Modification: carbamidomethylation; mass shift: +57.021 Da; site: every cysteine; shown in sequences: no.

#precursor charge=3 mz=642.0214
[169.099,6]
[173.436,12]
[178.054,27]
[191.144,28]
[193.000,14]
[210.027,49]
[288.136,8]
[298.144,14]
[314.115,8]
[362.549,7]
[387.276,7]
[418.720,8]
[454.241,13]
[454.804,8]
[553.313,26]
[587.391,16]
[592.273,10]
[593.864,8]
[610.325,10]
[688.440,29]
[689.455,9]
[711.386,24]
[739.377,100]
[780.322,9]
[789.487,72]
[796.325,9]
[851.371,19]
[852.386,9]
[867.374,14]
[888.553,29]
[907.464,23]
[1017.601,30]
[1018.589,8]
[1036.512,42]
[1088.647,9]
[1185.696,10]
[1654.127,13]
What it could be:
1) REPAVGEPAEVTTTVLVR | high, 99%
Elemental formula: C83H142N24O28
Monoisotopic mass: 1923.0425 Da
Precursor mass error: -0.1 ppm
Share of listed intensity explained: 64%
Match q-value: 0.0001
Taxon: Homo sapiens
Order not fixed by the main ion series: R1-A4, T14-V15, L16-R18
Peak assignments: {"internal PA": 169.099, "internal EPA": 298.144, "y3": 387.276, "b8^2": 418.720, "b4": 454.241, "b5": 553.313, "y5": 587.391, "b6": 610.325, "y6": 688.440, "a7": 711.386, "b7": 739.377, "y7": 789.487, "y8": 888.553, "b9": 907.464, "y9": 1017.601, "b10": 1036.512, "y10": 1088.647, "y11": 1185.696}

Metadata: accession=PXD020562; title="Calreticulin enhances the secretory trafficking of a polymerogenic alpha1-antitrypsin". The analysed material came from Homo sapiens. Sample conditions: strain: Huh7.5; material: hepatoma cells; treatment: transfected with eYFP-ATZ; extract: GFP-Trap pull-down of eYFP-ATZ. Cleavage enzyme: trypsin. The peptide ions were fragmented by HCD.